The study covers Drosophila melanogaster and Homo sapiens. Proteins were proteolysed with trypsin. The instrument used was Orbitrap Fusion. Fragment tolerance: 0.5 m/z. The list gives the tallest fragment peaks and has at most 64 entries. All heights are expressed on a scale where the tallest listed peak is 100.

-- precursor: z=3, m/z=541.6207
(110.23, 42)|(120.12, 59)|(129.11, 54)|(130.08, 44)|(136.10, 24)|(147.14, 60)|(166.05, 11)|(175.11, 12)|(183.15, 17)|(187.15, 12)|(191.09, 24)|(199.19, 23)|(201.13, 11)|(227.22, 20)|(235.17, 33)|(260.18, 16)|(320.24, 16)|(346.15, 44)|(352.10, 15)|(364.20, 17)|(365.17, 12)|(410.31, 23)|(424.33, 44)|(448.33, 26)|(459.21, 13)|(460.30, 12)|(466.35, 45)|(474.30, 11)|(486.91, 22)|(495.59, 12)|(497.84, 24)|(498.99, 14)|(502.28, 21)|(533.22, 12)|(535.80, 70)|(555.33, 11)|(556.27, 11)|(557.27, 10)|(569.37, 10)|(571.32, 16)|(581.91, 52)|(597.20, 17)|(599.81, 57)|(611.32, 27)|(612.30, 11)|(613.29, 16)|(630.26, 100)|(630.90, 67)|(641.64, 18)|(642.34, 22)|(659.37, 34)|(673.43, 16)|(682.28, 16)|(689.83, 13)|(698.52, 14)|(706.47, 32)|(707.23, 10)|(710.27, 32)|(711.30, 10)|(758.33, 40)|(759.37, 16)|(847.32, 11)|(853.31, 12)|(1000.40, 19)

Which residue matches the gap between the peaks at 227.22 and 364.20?
A residue mass of 137.06, that of histidine (H), matches the observed gap of 136.98.

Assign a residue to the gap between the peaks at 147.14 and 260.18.
The gap is 113.04, which matches leucine or isoleucine (L/I), residue mass 113.08.

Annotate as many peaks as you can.
y1 at 147.14, y2 at 260.18, y5 at 611.32, y6 at 758.33, y7^2 at 448.33, y9^2 at 533.22, y10^2 at 581.91, y11^2 at 630.26, y12^3 at 466.35, b2 at 227.22, b3 at 364.20, b12^2 at 682.28, y1-18 at 129.11, b3-18 at 346.15, b6-18 at 597.20, b8-18^2 at 424.33, b9-18^2 at 497.84, b10-18^2 at 571.32, b11-18^2 at 599.81, b12-18^2 at 673.43, parent-18^3 at 535.80, H immonium at 110.23, F immonium at 120.12, y5 isotope at 612.30, y6 isotope at 759.37

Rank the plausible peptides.
EPHPPGLHFFGFIK (99%)

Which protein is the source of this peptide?
ATP-dependent DNA helicase II subunit 2 (ku80, L0CQ20, Drosophila melanogaster), residues 305 to 318.

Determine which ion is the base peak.
For m/z 630.26, the assignment is y11^2: the last 11 residues (PPGLHFFGFIK), charge 2+.